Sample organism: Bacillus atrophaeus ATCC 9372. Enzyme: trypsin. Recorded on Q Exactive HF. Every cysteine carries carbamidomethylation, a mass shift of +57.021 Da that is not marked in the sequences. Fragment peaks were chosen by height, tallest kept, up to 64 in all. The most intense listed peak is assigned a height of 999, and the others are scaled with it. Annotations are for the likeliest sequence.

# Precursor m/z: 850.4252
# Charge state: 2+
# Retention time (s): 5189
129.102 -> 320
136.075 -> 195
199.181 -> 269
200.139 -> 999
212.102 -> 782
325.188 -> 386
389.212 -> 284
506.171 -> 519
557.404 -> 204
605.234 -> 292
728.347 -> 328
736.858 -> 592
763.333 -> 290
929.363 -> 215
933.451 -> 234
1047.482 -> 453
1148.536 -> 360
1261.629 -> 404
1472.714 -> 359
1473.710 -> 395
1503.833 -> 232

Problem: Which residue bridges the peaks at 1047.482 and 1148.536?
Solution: They sit 101.054 apart, and that matches threonine (T) (residue mass 101.048).

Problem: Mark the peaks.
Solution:
129.102	y_1-H2O
200.139	a_2
212.102	internal-PN
325.188	b_3
389.212	y_3
728.347	y_13-NH3^2+
736.858	y_13^2+
763.333	y_6
933.451	y_8
1047.482	y_9
1148.536	y_10
1261.629	y_11
1472.714	y_13
1473.710	y_13 M+1

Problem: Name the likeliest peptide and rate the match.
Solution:
- NIPNLTNGLNEMNQK [99%]

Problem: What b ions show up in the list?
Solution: b3.

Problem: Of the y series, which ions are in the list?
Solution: y3, y6, y8, y9, y10, y11 and y13.